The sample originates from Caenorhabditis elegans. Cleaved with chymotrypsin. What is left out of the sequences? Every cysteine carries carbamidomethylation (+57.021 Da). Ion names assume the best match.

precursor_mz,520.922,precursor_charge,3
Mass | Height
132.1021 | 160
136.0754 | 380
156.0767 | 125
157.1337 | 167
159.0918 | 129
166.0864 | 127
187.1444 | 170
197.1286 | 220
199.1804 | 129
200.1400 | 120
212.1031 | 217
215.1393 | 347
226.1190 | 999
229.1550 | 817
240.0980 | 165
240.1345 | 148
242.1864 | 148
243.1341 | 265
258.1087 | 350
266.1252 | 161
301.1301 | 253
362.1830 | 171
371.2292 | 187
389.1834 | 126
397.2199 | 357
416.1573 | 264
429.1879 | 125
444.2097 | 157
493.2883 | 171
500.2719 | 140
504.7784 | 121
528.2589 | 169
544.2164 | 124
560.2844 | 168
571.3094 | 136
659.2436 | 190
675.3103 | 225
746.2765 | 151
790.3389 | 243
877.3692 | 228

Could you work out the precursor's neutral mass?
M = (m/z − 1.00728) × 3 = 1559.744 Da.

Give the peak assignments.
[(132.10, "y1 +L"), (397.22, "y3 +HQ"), (560.28, "y4 +Y"), (675.31, "y5 +D"), (790.34, "y6 +D"), (877.37, "y7 +S"), (242.19, "b2 +LK"), (371.23, "b3 +E"), (243.13, "y2-NH3"), (416.16, "DYH internal"), (429.19, "YHQ internal"), (500.27, "KELE internal"), (544.22, "DYHQ internal"), (136.08, "immonium Y")]

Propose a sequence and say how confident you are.
LKELEASDDYHQL (99%)

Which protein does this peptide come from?
Cytochrome b-c1 complex subunit 1, mitochondrial (ucr-1, P98080), residues 159 to 171.